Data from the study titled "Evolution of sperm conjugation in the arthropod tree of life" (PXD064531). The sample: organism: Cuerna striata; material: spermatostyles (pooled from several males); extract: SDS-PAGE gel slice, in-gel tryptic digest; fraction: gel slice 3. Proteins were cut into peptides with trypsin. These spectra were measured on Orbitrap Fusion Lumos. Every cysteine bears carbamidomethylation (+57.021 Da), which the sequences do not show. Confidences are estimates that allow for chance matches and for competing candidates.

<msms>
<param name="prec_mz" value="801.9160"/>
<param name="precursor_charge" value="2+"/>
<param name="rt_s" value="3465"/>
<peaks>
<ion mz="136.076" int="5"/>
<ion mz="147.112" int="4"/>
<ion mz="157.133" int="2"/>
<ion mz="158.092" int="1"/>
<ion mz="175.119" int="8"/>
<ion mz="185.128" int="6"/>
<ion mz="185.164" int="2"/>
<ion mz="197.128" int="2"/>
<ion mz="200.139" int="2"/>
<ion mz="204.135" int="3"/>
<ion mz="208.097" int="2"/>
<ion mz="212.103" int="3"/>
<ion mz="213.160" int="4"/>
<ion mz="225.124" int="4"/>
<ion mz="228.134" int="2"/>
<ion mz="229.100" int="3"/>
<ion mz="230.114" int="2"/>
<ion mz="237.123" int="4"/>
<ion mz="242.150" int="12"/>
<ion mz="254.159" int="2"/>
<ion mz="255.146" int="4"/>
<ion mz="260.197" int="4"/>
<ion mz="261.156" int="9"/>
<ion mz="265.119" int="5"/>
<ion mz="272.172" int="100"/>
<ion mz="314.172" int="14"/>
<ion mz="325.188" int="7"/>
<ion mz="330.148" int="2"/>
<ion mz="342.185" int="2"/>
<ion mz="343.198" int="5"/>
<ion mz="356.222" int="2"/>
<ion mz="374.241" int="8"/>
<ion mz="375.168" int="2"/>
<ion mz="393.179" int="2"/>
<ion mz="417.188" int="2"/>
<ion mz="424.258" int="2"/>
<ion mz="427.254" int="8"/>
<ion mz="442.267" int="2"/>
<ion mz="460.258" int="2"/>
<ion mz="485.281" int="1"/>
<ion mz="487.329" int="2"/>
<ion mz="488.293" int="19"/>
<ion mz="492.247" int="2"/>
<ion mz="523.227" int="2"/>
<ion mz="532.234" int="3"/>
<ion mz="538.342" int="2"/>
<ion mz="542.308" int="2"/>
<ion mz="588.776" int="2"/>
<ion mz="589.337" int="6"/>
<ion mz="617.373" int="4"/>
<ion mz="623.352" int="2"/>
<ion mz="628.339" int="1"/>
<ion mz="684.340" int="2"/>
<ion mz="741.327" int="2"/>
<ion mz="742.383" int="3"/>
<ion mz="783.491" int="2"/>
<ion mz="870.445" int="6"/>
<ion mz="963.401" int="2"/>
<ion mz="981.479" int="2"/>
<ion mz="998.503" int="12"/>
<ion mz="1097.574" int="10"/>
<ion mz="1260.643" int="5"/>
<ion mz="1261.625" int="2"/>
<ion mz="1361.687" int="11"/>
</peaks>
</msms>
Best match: IQTYVQQNQLDPR
Probability correct: 99%
Explained intensity: 62%
Stretches of unproven order: I1-Q2, Q9-D11
Peak identities:
ion	m/z
y1	175.12
y2	272.17
y5	628.34
y6	742.38
y7	870.45
y8	998.50
y9	1097.57
y10	1260.64
y11	1361.69
b2	242.15
b3	343.20
y1-NH3	158.09
y2-H2O	254.16
y2-NH3	255.15
y8-NH3	981.48
b2-NH3	225.12
b3-H2O	325.19
int(VQ-CO)	200.14
int(QT-H2O)	212.10
int(VQ)	228.13
int(QT)	230.11
int(TY-CO)	237.12
int(TY)	265.12
int(QTY-H2O)	375.17
int(QTY)	393.18
int(QTYV)	492.25
imm. Y	136.08